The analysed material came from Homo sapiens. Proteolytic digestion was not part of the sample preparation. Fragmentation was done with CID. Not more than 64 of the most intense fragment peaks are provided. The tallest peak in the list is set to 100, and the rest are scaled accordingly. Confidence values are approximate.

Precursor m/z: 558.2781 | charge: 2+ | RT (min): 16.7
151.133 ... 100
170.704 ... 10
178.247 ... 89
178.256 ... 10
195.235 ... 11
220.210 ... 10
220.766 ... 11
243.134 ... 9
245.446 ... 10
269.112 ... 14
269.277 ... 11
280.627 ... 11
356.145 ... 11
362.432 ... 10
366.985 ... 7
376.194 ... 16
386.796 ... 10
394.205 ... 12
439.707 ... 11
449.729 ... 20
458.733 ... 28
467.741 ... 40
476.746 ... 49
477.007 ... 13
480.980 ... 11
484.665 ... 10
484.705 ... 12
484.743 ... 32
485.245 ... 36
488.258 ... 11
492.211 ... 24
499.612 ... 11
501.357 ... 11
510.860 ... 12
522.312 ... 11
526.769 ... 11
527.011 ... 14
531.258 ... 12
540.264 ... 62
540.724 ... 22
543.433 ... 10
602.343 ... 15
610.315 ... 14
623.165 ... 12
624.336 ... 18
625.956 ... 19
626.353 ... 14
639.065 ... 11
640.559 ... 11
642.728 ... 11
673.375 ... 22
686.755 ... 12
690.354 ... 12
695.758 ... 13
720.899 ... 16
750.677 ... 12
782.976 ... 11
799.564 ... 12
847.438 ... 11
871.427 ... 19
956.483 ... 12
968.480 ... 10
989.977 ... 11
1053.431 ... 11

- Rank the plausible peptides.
  - FPSRGKSSSY (firm)

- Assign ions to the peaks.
  b9++ at 467.741; y9++ isotope at 485.245; y9++ at 484.743; b9-H2O++ at 458.733; b6 at 673.375; y8 at 871.427; y2 at 269.112; b8 at 847.438; b4 at 488.258; y3 at 356.145; y9 at 968.480

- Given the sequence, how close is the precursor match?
  The calculated m/z is 558.2776, so the error is +0.8 ppm.

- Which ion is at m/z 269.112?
  That's y2 at m/z 269.112, in other words the last 2 residues (SY), charge 1+.

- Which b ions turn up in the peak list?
  b4, b6, b8 and b9.

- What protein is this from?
  Fibrinogen alpha chain (FGA, P02671), residues 570 to 579.